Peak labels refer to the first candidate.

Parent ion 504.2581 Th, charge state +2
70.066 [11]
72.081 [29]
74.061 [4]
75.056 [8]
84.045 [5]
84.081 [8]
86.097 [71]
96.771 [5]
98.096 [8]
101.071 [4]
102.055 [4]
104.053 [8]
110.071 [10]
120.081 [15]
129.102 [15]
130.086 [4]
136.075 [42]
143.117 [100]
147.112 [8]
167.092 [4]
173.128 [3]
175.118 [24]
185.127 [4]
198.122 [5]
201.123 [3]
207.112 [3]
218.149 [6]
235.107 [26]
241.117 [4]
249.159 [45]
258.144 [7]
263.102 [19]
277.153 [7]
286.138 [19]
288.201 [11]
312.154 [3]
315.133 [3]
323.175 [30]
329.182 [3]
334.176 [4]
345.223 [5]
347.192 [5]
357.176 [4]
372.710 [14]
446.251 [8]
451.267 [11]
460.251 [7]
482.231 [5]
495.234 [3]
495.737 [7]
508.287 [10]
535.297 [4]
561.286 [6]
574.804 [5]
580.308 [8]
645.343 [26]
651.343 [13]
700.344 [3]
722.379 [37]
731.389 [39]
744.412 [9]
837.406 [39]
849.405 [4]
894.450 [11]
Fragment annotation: 175.118 [y1], 288.201 [y2], 451.267 [y3], 580.308 [y4], 651.343 [y5], 722.379 [y6], 286.138 [b2], 357.176 [b3], 129.102 [a1], 258.144 [a2], 329.182 [a3], 72.081 [immonium V], 84.045 [immonium E-H2O], 86.097 [immonium L/I], 102.055 [immonium E], 136.075 [immonium Y]
Proposed peptide: (+57.02)-VEAAEYIR
Probability correct: 0.45
Runners-up: VE(+57.02)AAEYIR - 0.25
The doubt is over which residue is modified.

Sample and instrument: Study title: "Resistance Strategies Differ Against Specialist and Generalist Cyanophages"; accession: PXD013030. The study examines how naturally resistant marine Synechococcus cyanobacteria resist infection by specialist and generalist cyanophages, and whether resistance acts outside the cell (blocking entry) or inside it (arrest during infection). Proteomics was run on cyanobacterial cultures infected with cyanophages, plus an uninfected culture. Conditions of this sample: organism: Synechococcus; treatment: cyanophage infection. Protease for the digest: trypsin. Mass spectrometer: Q Exactive. Fragmentation method: HCD.